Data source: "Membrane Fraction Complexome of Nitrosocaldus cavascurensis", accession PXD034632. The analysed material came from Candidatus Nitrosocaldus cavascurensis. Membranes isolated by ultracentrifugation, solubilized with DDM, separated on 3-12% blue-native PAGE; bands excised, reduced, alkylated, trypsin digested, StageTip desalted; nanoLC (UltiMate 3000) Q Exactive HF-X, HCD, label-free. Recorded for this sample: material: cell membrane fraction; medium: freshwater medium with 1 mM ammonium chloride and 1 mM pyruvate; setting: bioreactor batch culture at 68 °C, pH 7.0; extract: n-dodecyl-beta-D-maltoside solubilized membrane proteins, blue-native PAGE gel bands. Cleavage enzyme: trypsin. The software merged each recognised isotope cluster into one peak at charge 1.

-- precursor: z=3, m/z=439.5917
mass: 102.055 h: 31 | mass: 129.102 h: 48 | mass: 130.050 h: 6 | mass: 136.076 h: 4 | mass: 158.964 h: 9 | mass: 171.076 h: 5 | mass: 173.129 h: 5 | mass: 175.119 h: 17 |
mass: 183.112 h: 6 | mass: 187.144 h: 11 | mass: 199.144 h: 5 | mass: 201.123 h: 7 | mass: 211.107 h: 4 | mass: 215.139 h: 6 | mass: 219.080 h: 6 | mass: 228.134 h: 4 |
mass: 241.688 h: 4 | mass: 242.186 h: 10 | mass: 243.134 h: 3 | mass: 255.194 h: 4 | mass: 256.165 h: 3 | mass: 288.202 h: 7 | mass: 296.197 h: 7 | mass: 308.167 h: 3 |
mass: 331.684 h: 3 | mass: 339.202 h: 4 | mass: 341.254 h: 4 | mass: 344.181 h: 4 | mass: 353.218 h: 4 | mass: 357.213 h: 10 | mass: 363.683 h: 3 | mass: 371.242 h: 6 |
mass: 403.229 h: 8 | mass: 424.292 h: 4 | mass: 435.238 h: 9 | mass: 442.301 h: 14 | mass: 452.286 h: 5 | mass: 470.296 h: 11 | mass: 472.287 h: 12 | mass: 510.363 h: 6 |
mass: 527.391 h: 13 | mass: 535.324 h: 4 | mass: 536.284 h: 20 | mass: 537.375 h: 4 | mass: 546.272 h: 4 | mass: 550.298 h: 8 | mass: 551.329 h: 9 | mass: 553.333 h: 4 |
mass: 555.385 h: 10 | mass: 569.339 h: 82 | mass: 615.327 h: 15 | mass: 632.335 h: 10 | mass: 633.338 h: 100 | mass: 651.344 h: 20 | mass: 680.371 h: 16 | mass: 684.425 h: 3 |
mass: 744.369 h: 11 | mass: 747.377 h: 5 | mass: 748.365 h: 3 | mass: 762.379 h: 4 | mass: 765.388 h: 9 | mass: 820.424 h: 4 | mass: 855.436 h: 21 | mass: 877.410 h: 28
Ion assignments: 102.055 imm(E), 175.119 y1, 242.186 b2, 288.202 y2, 308.167 y5-H2O^2, 341.254 b3, 344.181 int(TIE), 371.242 y3-CH4SO, 424.292 b4-H2O, 435.238 y3, 442.301 b4, 472.287 y4-CH4SO, 527.391 a5, 536.284 y4, 537.375 b5-H2O, 555.385 b5, 569.339 y5-CH4SO, 615.327 y5-H2O, 633.338 y5, 684.425 b6, 744.369 y6-H2O, 762.379 y6
Match: LKVTIEPTM[Oxidation]LR, probability 99%
Formula: C58H105N15O17S
Intensity explained: 53%
Bond coverage: 9 of 10
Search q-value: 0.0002
From protein: Putative subtilase family protein (NCAV_0189, A0A2K5AP55)
Taxon: Candidatus Nitrosocaldus
Neutral mass: 1315.753 Da